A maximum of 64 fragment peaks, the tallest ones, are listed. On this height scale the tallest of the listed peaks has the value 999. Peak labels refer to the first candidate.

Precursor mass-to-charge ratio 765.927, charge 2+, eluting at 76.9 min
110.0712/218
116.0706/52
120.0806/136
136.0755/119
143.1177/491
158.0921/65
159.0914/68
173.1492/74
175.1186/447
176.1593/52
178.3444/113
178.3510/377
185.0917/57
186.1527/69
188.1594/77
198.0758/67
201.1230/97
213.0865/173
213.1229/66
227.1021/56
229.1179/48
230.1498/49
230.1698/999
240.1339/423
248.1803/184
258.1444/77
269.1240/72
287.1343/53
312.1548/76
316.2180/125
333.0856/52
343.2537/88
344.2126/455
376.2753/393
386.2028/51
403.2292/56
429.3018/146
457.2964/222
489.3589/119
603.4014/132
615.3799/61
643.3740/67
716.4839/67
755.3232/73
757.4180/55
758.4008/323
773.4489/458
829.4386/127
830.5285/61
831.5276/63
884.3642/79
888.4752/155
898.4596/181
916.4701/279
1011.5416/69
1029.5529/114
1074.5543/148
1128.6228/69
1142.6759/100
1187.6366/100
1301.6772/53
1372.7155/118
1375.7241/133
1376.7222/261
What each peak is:
- y1 +R, 175.12
- y3 +VE, 403.23
- y5 +LV, 615.38
- y7 +AS, 773.45
- y8 +D, 888.48
- y9 +W, 1074.55
- y10 +I, 1187.64
- b1 +(tmt)-N, 344.21
- b2 +I, 457.30
- b3 +W, 643.37
- b4 +D, 758.40
- b5 +A, 829.44
- b6 +S, 916.47
- b7 +L, 1029.55
- b8 +V, 1128.62
- y1-NH3, 158.09
- y2-NH3, 287.13
- y3-NH3, 386.20
- b6-H2O, 898.46
- b7-H2O, 1011.54
- a1, 316.22
- a2, 429.30
- parent-NH3++, 757.42
- W immonium, 159.09
- tag ion, 230.17
Call: (tmt)-NIWDASLVVER
Estimated probability: 99%
Mods: a TMT 6/10/11-plex tag on the N-terminus
Chemical formula: C66[13C]4H112N17[15N]O20
Explained intensity: 49%
Backbone bonds with an ion: 9 of 10
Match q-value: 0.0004
Precursor neutral mass: 1529.839 Da
Stretches of unproven order: V9-E10

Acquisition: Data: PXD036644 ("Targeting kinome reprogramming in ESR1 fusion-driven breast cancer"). The study covers Homo sapiens and Mus musculus. Recorded for this sample: material: patient-derived xenograft tumor; clinical group: ER-positive breast cancer; fraction: 05. Cleavage enzyme: trypsin. Fragmentation was carried out by HCD, with LTQ Orbitrap as the instrument.